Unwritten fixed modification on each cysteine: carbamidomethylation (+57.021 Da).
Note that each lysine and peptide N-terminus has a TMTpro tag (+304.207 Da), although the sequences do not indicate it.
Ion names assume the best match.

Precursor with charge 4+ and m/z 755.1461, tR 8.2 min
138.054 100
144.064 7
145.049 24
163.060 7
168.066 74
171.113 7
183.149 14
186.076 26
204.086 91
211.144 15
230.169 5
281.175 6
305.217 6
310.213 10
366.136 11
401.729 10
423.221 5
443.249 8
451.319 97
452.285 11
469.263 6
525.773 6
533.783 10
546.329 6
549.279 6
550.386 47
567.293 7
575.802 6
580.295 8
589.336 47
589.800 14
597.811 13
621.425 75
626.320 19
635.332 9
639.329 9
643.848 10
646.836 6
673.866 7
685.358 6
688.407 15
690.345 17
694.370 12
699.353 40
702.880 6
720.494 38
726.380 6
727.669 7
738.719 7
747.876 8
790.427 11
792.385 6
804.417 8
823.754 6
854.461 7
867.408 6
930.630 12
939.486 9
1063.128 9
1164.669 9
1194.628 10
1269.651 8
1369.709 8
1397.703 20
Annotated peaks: no ion series assigned
Peptide: unassigned

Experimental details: The sample was sourced from Homo sapiens. Digestion was done with trypsin. Mass spectrometer: Orbitrap Astral. Fragmentation method: HCD.